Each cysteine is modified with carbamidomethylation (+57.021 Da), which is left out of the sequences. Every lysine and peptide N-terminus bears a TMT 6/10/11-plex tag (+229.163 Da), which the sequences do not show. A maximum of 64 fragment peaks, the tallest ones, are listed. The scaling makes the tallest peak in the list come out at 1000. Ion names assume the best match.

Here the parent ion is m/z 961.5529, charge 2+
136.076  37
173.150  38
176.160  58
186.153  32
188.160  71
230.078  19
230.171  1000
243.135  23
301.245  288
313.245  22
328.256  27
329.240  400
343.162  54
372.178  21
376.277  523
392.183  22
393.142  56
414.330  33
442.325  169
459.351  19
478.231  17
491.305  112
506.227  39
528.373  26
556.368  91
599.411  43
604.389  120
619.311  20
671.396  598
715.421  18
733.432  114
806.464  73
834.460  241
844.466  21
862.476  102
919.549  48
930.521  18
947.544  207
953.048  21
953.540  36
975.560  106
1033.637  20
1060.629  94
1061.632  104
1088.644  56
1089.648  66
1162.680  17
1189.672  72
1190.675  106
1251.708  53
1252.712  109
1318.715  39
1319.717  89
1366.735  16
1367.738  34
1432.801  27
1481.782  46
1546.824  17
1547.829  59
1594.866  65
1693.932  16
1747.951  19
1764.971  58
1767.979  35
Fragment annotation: 376.277 y1; 491.305 y2; 604.389 y3; 733.432 y4; 862.476 y5; 975.560 y6; 1088.644 y7; 1251.708 y8; 1366.735 y9; 329.240 b1; 442.325 b2; 556.368 b3; 671.396 b4; 834.460 b5; 947.544 b6; 1060.629 b7; 1189.672 b8; 1318.715 b9; 1546.824 b11; 715.421 y4-H2O; 844.466 y5-H2O; 930.521 b6-NH3; 301.245 a1; 414.330 a2; 528.373 a3; 806.464 a5; 919.549 a6; 953.048 p-NH3^2; 230.078 internal ND; 243.135 internal LE; 343.162 internal LND; 372.178 internal LEE; 392.183 internal DYL; 393.142 internal NDY; 506.227 internal LNDY; 136.076 imm Y; 230.171 whole tag; 1061.632 b7 isotope; 1089.648 y7 isotope
Proposed peptides: {"VLNDYLLEELDK": "99%"}
PTMs: only the fixed ones | Theoretical neutral mass: 1921.0814 Da | Precursor mass error: +5.1 ppm | Matched intensity: 83% | Backbone bonds with an ion: 11 of 11 | Organism: Desulfitobacterium hafniense | Order not shown by the fragments: none

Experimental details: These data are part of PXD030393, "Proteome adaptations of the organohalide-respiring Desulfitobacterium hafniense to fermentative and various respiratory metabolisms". Organism of origin: Desulfitobacterium hafniense DCB-2. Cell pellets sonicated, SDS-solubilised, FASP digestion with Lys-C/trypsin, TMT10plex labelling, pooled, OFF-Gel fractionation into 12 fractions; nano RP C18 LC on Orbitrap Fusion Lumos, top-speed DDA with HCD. The sample: strain: DCB-2; material: cells; extract: OFF-Gel peptide fraction; fraction: 01. The protein sample was treated with trypsin for digestion. Setup: Orbitrap Fusion Lumos, HCD.